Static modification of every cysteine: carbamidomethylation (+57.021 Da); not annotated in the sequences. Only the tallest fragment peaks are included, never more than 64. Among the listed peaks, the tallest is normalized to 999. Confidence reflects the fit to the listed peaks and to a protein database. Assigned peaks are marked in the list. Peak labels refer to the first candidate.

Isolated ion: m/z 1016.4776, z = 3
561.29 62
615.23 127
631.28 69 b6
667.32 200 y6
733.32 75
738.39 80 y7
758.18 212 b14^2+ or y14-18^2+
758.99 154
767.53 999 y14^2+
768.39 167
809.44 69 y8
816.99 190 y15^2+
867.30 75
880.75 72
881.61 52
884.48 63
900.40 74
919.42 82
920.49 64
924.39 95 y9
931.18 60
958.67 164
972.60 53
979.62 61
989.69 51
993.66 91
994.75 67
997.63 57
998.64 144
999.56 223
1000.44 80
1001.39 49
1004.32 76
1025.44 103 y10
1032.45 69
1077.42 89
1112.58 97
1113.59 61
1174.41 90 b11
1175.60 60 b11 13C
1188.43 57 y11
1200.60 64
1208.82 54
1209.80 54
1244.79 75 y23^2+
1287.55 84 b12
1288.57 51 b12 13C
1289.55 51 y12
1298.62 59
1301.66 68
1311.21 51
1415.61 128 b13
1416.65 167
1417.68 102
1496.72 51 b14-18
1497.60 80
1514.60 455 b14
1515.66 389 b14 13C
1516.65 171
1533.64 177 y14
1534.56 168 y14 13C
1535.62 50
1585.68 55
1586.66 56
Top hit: EAFVLADGQNELQVPM(ox)TYTDAAGNTFTK, 0.99
Modified residues: oxidation on M16
Calculated monoisotopic mass: 3046.4230 Da
Error: -3.9 ppm
Matched intensity: 52%
Cleavages seen: 13 of 27
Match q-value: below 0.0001
Precursor neutral mass: 3046.411 Da
Residues whose order the peaks leave open: E1-L5, D7-E11, P15-M16, G23-K28

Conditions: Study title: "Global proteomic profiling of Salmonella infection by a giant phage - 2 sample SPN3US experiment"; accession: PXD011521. Cleaved with trypsin. The mass spectrometer was LTQ Orbitrap Velos. Fragment masses are of low resolution, good to about 0.5 m/z.